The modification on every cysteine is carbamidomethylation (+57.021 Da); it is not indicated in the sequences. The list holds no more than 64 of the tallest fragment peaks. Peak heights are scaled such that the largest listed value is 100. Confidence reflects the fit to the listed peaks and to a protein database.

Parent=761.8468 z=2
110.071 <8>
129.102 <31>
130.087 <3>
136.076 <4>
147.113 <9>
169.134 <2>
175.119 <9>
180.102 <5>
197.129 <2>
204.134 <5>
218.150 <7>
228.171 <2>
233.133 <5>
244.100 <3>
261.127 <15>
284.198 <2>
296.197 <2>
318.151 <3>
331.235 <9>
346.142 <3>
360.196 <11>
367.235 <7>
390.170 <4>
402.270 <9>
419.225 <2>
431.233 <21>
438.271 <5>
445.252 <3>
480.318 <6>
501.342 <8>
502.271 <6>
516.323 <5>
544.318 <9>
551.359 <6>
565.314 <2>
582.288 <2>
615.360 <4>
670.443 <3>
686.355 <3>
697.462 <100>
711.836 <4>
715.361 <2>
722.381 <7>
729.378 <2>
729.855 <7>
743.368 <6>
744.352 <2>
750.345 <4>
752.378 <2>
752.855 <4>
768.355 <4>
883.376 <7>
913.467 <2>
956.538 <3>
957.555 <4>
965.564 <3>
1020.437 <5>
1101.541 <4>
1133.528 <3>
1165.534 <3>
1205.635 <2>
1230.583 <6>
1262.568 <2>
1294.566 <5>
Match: M(ox)IELHN(deam)GEYSQGK
Probability correct: 0.99
Precursor mass error: +1.4 ppm; Explained intensity: 26%; Cleavages seen: 9 of 12; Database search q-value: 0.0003; Source protein: Cathepsin L2 (CTSV, O60911); Residues: 58-70
Annotation: 147.113 is y1 +K | 204.134 is y2 +G | 419.225 is y4 +SQ | 582.288 is y5 +Y | 768.355 is y7 +GE | 883.376 is y8 +N(deam) | 1020.437 is y9 +H | 1133.528 is y10 +L | 1262.568 is y11 +E | 261.127 is b2 +M(ox)I | 390.170 is b3 +E | 129.102 is y1-18 | 130.087 is y1-17 | 750.345 is y7-18 | 197.129 is b2-64 | 233.133 is a2 | 110.071 is imm(H) | 136.076 is imm(Y)

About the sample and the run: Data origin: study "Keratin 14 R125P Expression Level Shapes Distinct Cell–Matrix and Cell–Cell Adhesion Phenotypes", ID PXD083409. The material is from Homo sapiens. Sample details: material: integrin adhesion complexes from keratinocytes; time: 72 h culture; extract: DTBP-crosslinked integrin adhesion complex isolation, in-gel trypsin digestion. Protein cleavage by trypsin. Instrument used: Q Exactive HF.